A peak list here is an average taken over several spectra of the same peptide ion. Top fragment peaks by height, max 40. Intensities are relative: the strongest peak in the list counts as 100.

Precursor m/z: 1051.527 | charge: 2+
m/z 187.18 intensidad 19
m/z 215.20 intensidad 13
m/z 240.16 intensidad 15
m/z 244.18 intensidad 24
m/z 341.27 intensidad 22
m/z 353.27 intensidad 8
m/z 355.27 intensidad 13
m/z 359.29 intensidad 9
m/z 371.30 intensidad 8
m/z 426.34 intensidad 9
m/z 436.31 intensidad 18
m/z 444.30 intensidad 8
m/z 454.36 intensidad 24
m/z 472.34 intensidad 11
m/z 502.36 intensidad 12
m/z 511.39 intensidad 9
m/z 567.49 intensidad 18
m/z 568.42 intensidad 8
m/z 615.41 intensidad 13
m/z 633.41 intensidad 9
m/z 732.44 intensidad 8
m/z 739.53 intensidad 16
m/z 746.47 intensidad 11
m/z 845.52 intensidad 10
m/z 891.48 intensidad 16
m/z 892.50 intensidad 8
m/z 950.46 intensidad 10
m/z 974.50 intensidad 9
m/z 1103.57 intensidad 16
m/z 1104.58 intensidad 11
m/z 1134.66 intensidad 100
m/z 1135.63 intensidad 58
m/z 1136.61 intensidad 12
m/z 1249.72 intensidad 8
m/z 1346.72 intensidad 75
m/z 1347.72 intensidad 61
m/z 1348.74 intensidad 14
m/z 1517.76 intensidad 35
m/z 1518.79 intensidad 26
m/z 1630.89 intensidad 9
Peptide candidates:
- TIGSLLGNPDPSGFMIEEPK, probability 0.99
Chemical formula: C93H148N22O31S; Order taken from the database: T1-I2, G3-S4, G7-N8, P11-S12, G13-F14, E17-K20
Fragment annotation: y10+ 1134.66, y12+ 1346.72, y12+ 13C 1347.72, y10+ 13C 1135.63, y14+ 1517.76, y14+ 13C 1518.79, y2+ or a3+ 244.18, b5-H2O+ 454.36, b4-H2O+ 341.27, a2+ 187.18, b6-H2O+ 567.49, b8-NH3+ 739.53, y3-H2O+ 355.27, y5+ 615.41, b2+ 215.20, y4+ 502.36, y6+ 746.47, b5+ 472.34, y8+ 950.46, y15+ 1630.89, b4+ 359.29, a5+ 444.30, b6-H2O+ 13C 568.42, y11+ 1249.72

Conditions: Origin (species): Zea mays. Fragmented using HCD. MS2 resolution: low (0.5 m/z tolerance).